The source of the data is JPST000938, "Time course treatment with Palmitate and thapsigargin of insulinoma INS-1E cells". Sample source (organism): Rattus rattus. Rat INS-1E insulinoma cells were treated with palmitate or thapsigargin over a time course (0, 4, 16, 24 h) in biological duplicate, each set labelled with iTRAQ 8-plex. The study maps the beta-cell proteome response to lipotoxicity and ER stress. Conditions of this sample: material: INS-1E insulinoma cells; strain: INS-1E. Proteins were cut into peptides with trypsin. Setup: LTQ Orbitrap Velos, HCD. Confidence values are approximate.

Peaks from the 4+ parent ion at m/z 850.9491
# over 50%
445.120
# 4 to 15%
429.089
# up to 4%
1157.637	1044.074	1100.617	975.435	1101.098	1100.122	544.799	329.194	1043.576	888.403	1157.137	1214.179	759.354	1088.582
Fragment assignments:
329.19	y3 +GPR
759.35	y7
888.40	y8 +E
975.44	y9 +S
1088.58	b7
1043.58	b16(2+)
1100.12	b17(2+) +I
1157.14	b18(2+) +N
1044.07	b16(2+) 13C
1100.62	b17(2+) 13C
First choice: [+304.2054]-LLAENNEIISNIRDSVINLSESVEDGPR
Confidence: 90%
Mods: an iTRAQ 8-plex tag on the N-terminus; Molecular formula: C137[13C]7H242N41[15N]O52; Intensity explained: 13%; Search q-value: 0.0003; From protein: Alpha-mannosidase 2 (Man2a1, P28494); Location: 61-88; Residues the ladder does not order: L1-E7, I8-V16, S22-D25, G26-R28